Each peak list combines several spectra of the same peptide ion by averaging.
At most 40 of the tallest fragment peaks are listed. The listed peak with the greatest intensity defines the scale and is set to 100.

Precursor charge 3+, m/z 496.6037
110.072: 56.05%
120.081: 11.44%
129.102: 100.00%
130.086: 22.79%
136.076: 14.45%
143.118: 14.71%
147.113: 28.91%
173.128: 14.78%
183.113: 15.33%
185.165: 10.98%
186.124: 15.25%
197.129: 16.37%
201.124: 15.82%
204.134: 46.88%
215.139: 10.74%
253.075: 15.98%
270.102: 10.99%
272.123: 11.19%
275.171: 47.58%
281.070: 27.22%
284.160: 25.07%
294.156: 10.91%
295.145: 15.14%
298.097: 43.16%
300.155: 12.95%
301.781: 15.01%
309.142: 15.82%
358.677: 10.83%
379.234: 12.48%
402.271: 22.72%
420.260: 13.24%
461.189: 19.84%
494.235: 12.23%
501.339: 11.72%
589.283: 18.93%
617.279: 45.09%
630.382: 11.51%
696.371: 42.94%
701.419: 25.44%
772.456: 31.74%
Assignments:
- 147.11: y1
- 204.13: y2
- 275.17: y3
- 402.27: y4
- 501.34: y5
- 630.38: y6
- 701.42: y7
- 772.46: y8
- 294.16: b3
- 617.28: b6
- 309.14: b6^2
- 358.68: b7^2
- 494.24: b10^2
- 130.09: y1-17
- 186.12: y2-18
- 129.10: a2
- 589.28: a6
- 272.12: internal-AAE
- 300.16: internal-AEV
- 461.19: internal-HEGH
- 110.07: immonium H
Putative peptide: GVHEGHVAAEVI[+14.0157]AGK (secure, 99%)
Modified residues: methylation on I12 | Theoretical neutral mass: 1486.7892 Da | Intensity explained: 63% | Protein match: Dihydrolipoyl dehydrogenase (lpdA, P0A9P0) | Location: 324-338 | Order taken from the database: G1-H3, E4-H6

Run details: Sample organism: Escherichia coli. Fragmentation used: HCD.